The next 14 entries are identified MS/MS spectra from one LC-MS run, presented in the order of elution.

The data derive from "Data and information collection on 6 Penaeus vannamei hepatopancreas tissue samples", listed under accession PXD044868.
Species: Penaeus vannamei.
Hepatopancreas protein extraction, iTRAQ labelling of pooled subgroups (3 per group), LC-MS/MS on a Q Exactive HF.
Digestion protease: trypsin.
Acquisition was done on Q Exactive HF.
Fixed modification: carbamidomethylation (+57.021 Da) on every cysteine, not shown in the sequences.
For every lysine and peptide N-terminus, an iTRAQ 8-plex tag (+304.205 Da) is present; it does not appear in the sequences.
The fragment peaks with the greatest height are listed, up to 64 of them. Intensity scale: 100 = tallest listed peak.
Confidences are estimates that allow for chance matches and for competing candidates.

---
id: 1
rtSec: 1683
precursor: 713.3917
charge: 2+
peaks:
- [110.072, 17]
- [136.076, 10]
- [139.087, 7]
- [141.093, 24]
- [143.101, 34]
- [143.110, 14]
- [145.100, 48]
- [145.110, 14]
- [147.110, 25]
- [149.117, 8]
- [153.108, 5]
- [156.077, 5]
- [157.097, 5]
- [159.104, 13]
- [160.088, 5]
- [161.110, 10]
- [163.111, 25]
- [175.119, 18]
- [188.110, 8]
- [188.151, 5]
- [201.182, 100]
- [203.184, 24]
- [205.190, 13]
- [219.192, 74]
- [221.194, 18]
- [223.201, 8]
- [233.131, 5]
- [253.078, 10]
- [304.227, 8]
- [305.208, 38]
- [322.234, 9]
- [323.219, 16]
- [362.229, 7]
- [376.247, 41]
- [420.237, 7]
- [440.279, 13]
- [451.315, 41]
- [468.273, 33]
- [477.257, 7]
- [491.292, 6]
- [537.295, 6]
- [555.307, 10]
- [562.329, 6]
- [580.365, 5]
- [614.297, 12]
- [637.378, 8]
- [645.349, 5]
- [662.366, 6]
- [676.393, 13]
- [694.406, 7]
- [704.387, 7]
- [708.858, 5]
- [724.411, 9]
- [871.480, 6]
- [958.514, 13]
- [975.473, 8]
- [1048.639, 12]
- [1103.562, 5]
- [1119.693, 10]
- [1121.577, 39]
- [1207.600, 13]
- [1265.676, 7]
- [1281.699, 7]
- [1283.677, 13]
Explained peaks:
mz,ion
451.32,y1
580.37,y2
637.38,y3
724.41,y4
871.48,y5
958.51,y6
468.27,b1
555.31,b2
975.47,b6
537.30,b2-H2O
440.28,a1
704.39,precursor-H2O++
136.08,imm. Y
Possible identities:
1. YSFSGEK: very high
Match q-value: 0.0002

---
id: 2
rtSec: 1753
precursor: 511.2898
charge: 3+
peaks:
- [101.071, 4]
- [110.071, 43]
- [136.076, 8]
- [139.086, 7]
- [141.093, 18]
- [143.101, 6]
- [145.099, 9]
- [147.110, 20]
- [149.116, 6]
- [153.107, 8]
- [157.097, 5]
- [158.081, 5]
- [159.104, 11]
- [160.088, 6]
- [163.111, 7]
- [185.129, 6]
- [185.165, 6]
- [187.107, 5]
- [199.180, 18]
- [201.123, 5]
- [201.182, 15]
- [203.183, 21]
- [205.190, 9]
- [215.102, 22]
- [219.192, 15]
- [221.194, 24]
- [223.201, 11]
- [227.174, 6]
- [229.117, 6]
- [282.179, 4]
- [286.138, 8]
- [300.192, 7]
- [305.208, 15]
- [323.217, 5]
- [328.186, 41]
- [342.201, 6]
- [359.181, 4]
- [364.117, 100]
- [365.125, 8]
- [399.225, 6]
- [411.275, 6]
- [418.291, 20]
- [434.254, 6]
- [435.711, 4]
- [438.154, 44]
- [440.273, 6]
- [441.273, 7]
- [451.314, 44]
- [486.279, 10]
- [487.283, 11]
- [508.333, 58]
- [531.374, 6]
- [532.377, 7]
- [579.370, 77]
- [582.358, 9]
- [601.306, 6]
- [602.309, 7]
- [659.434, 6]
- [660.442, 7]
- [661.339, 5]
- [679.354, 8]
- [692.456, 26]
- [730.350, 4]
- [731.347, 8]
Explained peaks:
mz,ion
451.31,y1
582.36,y2
434.25,b1
679.35,b4
661.34,b4-H2O
Possible identities:
1. ETGSLSAMK: high
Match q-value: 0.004
Source protein: Actin-related protein 2/3 complex subunit (C7M84_002314, A0A3R7N738)
Protein positions: 296-304

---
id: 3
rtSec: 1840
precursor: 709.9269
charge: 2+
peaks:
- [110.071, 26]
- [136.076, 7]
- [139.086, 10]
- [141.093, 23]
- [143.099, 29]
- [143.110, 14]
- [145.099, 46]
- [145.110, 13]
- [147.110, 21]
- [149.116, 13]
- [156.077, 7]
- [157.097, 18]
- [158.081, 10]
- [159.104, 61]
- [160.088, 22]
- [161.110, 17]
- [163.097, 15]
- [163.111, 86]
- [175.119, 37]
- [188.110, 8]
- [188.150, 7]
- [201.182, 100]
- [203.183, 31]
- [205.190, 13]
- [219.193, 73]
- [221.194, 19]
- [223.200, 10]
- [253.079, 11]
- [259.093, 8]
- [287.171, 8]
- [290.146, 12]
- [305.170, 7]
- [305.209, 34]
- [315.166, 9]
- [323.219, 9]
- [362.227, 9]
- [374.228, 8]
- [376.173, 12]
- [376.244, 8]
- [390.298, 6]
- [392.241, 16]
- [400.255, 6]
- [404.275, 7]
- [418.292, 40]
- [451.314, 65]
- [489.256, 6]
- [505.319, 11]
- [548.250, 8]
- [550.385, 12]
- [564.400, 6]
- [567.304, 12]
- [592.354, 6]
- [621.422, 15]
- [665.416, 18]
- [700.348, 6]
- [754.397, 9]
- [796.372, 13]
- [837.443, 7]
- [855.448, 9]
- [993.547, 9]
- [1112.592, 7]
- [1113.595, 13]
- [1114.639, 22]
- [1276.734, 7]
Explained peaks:
mz,ion
451.31,y1
564.40,y2
392.24,b1
754.40,b4
855.45,b5
305.21,tag ion
Possible identities:
1. SFTNTIK: high
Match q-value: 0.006

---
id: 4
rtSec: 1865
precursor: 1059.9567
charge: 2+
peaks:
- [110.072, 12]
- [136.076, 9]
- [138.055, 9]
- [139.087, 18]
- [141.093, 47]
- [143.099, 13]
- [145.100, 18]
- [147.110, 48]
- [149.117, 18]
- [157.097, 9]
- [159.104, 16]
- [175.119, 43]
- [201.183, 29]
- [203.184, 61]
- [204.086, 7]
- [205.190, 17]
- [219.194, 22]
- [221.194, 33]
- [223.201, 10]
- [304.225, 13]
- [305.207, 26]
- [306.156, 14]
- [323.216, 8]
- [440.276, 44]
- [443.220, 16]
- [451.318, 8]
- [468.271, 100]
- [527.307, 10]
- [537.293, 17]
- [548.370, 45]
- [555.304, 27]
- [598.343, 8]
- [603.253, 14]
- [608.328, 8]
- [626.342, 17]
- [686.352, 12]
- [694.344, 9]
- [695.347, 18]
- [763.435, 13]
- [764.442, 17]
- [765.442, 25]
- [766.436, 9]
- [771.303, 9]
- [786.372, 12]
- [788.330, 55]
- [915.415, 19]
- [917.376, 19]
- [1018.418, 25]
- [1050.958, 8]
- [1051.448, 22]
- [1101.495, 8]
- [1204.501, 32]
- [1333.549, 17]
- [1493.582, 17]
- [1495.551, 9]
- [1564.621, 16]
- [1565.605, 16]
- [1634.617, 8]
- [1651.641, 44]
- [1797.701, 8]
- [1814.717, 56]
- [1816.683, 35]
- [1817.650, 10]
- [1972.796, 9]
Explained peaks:
mz,ion
175.12,y1
306.16,y2
443.22,y3
603.25,y4
788.33,y6
917.38,y7
1018.42,y8
1204.50,y9
1333.55,y10
1493.58,y11
1564.62,y12
1651.64,y13
468.27,b1
555.30,b2
626.34,b3
786.37,b4
915.42,b5
1101.50,b6
771.30,y6-NH3
1634.62,y13-NH3
537.29,b2-H2O
608.33,b3-H2O
440.28,a1
527.31,a2
598.34,a3
1050.96,precursor-H2O++
1051.45,precursor-NH3++
110.07,imm. H
136.08,imm. Y
Possible identities:
1. YSACEWTEGQCHMR: very high
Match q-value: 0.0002
Source protein: Alpha glucosidase (C7M84_014136, A0A423SUA5)
Protein positions: 13-26

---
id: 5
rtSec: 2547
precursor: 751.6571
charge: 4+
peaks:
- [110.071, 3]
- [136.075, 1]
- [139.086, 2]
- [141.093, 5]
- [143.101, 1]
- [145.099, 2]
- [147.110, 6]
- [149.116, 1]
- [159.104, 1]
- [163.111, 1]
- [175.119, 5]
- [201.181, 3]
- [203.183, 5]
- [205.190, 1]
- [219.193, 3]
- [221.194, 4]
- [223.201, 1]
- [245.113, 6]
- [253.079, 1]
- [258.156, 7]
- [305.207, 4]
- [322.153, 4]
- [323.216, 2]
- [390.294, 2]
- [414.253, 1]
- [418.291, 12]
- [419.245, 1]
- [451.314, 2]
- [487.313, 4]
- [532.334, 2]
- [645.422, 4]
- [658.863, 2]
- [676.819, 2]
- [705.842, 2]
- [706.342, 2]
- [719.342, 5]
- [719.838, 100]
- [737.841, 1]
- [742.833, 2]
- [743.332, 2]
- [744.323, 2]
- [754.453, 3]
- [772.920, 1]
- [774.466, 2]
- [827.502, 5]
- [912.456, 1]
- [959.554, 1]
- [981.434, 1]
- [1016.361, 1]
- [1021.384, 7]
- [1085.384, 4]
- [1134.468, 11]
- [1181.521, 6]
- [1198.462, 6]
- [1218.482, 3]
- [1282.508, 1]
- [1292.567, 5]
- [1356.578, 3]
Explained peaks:
mz,ion
451.31,y1
827.50,y5
414.25,y5++
658.86,y10++
772.92,y12++
419.25,b1
532.33,b2
645.42,b3
774.47,b4
959.55,b6
110.07,imm. H
Possible identities:
1. NLIEGQSDAGGLDIGSVM[Oxidation]VPHAAK: high
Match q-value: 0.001

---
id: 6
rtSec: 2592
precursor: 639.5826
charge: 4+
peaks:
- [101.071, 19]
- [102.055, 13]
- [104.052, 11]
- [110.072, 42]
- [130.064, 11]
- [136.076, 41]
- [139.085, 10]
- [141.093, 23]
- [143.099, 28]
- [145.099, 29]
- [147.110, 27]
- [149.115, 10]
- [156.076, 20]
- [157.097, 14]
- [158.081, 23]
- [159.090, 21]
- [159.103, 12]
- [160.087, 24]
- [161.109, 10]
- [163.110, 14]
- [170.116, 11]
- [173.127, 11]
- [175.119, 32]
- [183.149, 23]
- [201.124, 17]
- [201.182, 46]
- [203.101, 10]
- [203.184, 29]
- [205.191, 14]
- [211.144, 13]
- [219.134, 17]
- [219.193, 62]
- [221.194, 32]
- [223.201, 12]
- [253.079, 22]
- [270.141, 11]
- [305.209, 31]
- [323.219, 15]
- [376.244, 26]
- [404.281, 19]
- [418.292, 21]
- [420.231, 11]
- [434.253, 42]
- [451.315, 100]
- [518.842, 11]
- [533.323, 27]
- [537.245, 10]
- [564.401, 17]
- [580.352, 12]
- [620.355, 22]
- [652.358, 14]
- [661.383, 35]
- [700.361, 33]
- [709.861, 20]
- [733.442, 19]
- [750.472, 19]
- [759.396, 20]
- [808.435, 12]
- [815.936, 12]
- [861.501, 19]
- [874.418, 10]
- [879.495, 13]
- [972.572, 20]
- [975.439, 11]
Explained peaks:
mz,ion
175.12,y1
700.36,y6
874.42,y16++
434.25,b1
533.32,b2
661.38,b3
808.44,b4
101.07,imm. Q
102.06,imm. E
110.07,imm. H
Possible identities:
1. EVQFPLGEGTEHNIPEGLER: high
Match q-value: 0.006

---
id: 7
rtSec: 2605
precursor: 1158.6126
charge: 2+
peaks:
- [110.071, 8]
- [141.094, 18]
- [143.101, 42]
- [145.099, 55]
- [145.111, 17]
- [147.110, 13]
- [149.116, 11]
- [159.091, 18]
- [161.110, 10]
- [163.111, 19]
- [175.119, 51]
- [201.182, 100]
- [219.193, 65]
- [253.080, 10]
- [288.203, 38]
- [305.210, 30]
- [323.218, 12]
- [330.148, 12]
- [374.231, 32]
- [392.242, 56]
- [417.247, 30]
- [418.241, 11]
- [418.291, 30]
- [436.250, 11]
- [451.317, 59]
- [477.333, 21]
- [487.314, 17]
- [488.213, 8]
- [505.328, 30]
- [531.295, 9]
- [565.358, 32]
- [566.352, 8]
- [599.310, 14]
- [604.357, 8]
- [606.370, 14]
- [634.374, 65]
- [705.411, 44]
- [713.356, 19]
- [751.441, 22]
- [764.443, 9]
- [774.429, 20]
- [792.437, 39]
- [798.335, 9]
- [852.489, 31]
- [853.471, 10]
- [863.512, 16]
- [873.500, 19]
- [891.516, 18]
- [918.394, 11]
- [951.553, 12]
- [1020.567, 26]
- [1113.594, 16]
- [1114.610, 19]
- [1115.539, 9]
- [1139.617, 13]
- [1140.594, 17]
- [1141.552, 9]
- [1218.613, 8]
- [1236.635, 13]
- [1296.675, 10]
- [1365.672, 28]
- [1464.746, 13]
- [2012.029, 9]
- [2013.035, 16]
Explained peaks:
mz,ion
451.32,y1
565.36,y2
751.44,y3
852.49,y4
951.55,y5
1296.68,y8
713.36,y9++
392.24,b1
505.33,b2
634.37,b3
705.41,b4
792.44,b5
891.52,b6
1020.57,b7
1236.64,b9
1365.67,b10
1464.75,b11
487.31,b2-H2O
774.43,b5-H2O
873.50,b6-H2O
1218.61,b9-H2O
477.33,a2
606.37,a3
764.44,a5
863.51,a6
159.09,imm. W
Possible identities:
1. SLEASVESEEVTWNK: very high
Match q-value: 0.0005
Source protein: Putative ribosome-binding protein 1 isoform X4 (C7M84_002150, A0A3R7N799)
Protein positions: 119-133

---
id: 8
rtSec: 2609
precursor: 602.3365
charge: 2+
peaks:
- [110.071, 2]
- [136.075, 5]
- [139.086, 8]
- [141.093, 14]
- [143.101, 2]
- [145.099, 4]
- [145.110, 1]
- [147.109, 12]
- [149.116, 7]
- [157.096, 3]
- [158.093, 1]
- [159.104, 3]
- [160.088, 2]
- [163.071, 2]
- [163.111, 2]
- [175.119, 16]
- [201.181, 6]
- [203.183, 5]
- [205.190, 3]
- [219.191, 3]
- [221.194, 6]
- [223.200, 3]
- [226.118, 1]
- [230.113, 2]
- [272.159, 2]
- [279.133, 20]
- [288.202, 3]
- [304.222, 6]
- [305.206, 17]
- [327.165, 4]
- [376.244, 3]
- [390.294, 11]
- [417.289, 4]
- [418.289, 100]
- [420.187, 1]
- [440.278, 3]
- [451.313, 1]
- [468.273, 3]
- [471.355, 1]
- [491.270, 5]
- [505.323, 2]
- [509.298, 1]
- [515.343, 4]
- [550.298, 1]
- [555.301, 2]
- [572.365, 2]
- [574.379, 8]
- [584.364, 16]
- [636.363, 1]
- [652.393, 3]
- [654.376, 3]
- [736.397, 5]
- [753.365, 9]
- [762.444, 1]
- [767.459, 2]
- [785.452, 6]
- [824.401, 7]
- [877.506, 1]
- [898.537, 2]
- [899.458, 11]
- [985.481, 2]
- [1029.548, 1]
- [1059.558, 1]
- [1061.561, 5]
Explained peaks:
mz,ion
175.12,y1
550.30,y4
736.40,y6
468.27,b1
555.30,b2
654.38,b3
767.46,b4
1029.55,b6
158.09,y1-NH3
420.19,y3-NH3
636.36,b3-H2O
440.28,a1
136.08,imm. Y
Possible identities:
1. YSVIFDR: high
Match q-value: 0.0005
Source protein: Glycoside hydrolase family 31 TIM barrel domain-containing protein (C7M84_007924, A0A3R7M6W2)
Protein positions: 222-228

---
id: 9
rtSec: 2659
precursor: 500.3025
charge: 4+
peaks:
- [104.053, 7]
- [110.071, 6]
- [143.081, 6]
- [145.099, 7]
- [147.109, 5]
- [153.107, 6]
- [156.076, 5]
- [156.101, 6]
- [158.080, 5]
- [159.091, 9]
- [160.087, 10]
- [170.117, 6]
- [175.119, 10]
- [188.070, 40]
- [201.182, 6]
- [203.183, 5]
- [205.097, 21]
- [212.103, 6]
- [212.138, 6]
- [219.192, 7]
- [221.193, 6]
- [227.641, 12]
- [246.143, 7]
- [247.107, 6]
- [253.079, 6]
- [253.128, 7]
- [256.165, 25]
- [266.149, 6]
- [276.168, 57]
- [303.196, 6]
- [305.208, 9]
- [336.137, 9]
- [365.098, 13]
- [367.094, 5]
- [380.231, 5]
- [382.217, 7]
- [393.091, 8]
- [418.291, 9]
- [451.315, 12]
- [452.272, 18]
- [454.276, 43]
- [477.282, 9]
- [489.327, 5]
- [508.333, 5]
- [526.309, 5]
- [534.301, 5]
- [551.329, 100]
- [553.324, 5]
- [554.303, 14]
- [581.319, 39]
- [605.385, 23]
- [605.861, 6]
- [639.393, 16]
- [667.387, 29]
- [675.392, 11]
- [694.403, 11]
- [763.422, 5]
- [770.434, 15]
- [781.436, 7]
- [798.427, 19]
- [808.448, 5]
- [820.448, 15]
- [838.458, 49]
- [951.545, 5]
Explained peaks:
mz,ion
451.32,y1
605.86,y8++
418.29,b1
489.33,b2
675.39,b4
110.07,imm. H
305.21,tag ion
Possible identities:
1. LAEGLPNLALNHK: high
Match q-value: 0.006

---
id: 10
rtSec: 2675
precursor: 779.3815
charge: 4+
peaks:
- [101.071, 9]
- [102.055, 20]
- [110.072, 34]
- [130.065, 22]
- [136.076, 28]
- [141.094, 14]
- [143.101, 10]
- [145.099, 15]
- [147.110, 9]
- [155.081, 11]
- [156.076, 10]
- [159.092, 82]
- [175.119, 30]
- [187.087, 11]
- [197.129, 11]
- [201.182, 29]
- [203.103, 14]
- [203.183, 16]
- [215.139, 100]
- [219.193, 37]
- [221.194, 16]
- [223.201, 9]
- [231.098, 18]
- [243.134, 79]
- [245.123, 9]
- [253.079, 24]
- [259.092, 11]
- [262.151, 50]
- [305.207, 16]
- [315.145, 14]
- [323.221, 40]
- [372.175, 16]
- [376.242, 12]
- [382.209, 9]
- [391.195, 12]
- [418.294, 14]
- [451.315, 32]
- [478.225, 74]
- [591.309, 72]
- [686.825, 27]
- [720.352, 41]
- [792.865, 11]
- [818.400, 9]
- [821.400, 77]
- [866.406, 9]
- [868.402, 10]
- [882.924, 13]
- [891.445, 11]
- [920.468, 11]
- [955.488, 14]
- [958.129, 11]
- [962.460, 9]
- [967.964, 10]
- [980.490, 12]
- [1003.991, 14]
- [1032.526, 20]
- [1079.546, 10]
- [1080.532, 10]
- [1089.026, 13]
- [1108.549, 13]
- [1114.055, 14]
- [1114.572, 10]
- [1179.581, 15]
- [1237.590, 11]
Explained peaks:
mz,ion
175.12,y1
262.15,y2
391.20,y3
478.23,y4
591.31,y5
720.35,y6
821.40,y7
920.47,y8
1108.55,y10
1237.59,y11
418.29,b1
882.92,b12++
1003.99,b14++
245.12,y2-NH3
1089.03,b16-H2O++
203.10,internal TE-CO
215.14,internal IE-CO
231.10,internal TE
243.13,internal IE
259.09,internal EE
315.15,internal WQ
101.07,imm. Q
102.06,imm. E
110.07,imm. H
136.08,imm. Y
159.09,imm. W
Possible identities:
1. LEEAWQMYHQSGIESTVTELSESR: very high
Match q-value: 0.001
Source protein: Laminin subunit gamma-1 (C7M84_012048, A0A3R7NXU5)
Protein positions: 1214-1237

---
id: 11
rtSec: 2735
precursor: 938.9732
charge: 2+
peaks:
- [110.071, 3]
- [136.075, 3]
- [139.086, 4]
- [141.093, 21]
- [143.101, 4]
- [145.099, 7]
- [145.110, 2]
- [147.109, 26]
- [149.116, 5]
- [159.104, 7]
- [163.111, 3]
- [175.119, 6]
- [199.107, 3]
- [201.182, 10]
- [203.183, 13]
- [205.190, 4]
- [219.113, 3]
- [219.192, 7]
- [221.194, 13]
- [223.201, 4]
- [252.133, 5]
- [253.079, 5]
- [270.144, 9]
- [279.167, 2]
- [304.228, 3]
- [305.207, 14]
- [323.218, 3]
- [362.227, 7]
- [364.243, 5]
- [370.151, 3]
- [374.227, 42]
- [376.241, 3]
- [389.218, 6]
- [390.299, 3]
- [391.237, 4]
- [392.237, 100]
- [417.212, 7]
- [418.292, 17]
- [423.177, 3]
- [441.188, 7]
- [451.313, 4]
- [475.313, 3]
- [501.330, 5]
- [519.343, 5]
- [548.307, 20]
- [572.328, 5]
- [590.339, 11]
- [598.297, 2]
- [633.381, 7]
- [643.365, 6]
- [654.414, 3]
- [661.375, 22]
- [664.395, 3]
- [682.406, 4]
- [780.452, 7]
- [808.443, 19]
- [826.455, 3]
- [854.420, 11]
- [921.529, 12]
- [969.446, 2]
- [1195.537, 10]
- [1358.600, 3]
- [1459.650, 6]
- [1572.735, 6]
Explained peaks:
mz,ion
175.12,y1
854.42,y7
969.45,y8
1195.54,y10
1358.60,y11
1459.65,y12
418.29,b1
519.34,b2
682.41,b3
501.33,b2-H2O
664.40,b3-H2O
390.30,a1
654.41,a3
136.08,imm. Y
Possible identities:
1. LTYPEDTGIFTCR: high
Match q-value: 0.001

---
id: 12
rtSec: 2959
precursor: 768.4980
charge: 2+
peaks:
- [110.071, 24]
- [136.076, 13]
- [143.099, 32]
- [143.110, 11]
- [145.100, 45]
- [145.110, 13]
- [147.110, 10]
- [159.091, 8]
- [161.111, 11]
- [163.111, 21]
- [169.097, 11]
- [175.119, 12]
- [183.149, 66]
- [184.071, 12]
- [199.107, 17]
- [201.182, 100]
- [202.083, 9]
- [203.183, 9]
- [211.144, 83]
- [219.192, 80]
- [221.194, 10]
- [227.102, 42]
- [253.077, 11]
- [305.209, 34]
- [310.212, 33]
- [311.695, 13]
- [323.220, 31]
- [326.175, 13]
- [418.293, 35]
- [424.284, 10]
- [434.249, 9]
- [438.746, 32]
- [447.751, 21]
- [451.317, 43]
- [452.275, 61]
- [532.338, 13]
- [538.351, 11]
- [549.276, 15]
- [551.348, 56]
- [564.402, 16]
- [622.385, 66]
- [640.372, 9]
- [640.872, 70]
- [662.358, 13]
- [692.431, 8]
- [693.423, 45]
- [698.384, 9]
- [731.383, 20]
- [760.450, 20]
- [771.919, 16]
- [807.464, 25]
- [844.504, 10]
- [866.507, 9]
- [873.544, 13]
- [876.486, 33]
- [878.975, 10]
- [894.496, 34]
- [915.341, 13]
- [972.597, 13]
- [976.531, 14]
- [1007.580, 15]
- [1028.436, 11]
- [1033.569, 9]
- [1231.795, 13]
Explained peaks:
mz,ion
451.32,y1
564.40,y2
418.29,b1
532.34,b2
760.45,b4
972.60,b6
551.35,y7-NH3++
Possible identities:
1. INLDLVIK: high
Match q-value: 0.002
Source protein: Putative EF-hand domain-containing protein D2-like (C7M84_000241, A0A3R7N9P4)
Protein positions: 95-102

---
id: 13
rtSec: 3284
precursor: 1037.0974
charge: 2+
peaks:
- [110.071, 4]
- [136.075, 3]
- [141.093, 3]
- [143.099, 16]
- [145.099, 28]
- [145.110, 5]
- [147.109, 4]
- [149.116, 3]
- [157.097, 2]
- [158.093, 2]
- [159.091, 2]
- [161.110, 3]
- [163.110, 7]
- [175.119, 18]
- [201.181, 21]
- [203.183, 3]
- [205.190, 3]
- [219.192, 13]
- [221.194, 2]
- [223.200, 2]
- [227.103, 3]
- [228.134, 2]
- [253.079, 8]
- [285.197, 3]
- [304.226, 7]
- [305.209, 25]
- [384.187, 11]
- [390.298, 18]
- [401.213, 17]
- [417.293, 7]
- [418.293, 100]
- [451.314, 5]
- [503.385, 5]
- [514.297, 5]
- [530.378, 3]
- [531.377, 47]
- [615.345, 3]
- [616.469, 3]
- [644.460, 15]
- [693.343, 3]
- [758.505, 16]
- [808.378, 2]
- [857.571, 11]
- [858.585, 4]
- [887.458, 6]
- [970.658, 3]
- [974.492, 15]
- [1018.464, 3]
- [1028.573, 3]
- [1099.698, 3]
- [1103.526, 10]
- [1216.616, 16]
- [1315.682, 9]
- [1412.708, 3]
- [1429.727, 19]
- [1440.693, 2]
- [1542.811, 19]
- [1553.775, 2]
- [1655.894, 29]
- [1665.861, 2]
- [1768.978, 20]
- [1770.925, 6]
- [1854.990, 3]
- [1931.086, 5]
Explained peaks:
mz,ion
175.12,y1
401.21,y3
514.30,y4
615.35,y5
887.46,y8
974.49,y9
1103.53,y10
1216.62,y11
1315.68,y12
1429.73,y13
1542.81,y14
1655.89,y15
418.29,b1
531.38,b2
644.46,b3
758.51,b4
857.57,b5
970.66,b6
1099.70,b7
158.09,y1-NH3
384.19,y3-NH3
1412.71,y13-NH3
390.30,a1
503.39,a2
616.47,a3
1028.57,precursor-NH3++
227.10,internal PE
228.13,internal IN
Possible identities:
1. IIINVIESGSQTLPER: very high
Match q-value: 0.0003
Source protein: Putative basement membrane-specific heparan sulfate proteoglycan core protein isoform X11 (C7M84_005268, A0A3R7SUV3)
Protein positions: 796-811

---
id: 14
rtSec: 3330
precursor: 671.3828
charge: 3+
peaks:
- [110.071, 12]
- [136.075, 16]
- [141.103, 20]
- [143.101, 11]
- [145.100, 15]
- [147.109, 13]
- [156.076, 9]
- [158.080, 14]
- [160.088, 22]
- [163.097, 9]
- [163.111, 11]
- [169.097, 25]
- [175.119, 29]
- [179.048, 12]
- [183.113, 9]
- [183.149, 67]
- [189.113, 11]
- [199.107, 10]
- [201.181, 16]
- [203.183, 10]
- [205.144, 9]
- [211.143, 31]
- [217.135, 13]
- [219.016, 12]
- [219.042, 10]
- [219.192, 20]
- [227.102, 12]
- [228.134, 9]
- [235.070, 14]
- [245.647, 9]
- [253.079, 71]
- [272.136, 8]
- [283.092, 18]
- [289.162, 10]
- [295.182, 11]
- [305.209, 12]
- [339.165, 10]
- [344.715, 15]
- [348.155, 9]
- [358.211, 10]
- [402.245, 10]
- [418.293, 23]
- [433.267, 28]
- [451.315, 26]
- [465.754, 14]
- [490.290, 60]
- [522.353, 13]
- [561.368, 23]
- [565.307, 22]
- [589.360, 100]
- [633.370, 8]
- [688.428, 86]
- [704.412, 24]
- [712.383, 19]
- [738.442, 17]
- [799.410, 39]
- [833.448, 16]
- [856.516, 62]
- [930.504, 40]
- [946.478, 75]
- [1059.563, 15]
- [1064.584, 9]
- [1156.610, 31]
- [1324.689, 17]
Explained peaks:
mz,ion
175.12,y1
289.16,y2
402.25,y3
565.31,y4
712.38,y5
799.41,y6
946.48,y7
1059.56,y8
1156.61,y9
1324.69,y11
433.27,b1
490.29,b2
589.36,b3
688.43,b4
856.52,b6
272.14,y2-NH3
561.37,a3
141.10,internal PA-CO
169.10,internal PA
183.15,internal PI-CO
211.14,internal PI
228.13,internal LN
358.21,internal PIF
136.08,imm. Y
Possible identities:
1. QGVVPAPIFSFYLNR: very high
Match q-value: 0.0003